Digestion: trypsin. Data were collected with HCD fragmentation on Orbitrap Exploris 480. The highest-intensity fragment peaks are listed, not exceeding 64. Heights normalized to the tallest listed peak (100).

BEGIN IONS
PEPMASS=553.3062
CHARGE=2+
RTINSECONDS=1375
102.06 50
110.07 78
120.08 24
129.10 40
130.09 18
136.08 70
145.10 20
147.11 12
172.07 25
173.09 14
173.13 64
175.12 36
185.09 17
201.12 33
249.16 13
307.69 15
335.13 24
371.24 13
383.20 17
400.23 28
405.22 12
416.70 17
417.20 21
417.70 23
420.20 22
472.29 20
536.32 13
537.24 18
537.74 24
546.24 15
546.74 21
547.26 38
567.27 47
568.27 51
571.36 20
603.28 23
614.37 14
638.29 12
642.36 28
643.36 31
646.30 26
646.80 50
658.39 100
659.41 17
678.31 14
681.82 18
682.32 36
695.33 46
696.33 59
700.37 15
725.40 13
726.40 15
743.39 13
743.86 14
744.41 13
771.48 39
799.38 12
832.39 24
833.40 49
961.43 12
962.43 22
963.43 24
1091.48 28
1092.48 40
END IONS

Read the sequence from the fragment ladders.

Precursor m/z = 553.3062, charge = 2+, neutral mass = 1104.598 Da.

Series: y; read from: C-terminus; start: water plus a proton (19.018):
y1 175.12: +156.10 = R
y3 371.24: +196.12 = perhaps P + V (order unknown)
y4 472.29: +101.05 = T
y5 571.36: +99.07 = V
y6 658.39: +87.03 = S
y7 771.48: +113.09 = L/I
Going from the last y ion to the whole peptide (MH+): 334.13 = a gap that this step does not resolve

The b series goes from the N-terminus, and its starting value is a proton (1.007):
b2 172.07: +171.06 = perhaps G + N (order unknown)
b3 335.13: +163.06 = Y

Reading, N- to C-terminus: {171.06}YLSVT{196.12}R (unresolved stretches are given as masses). L stands for leucine or isoleucine, which have the same mass.

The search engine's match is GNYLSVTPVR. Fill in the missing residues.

The gap of 171.06 is GN, calculated 171.064.
The gap of 196.12 is PV, calculated 196.121.
Whole peptide: calculated 1104.593 Da, measured 1104.598.

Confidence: 99%
Assignments: imm. Y (136.08), b2 (172.07), y1 (175.12), b3 (335.13), y3 (371.24), y4 (472.29), y5 (571.36), y6 (658.39), y7 (771.48)
Probably mixed in: KRDLETTASIEEHQFMNR, charge 4, m/z 552.03; its peaks: b3 (400.23), y3 (420.20), y4 (567.27), b5 (642.36), y5 (695.33), y6 (832.39), y7 (961.43)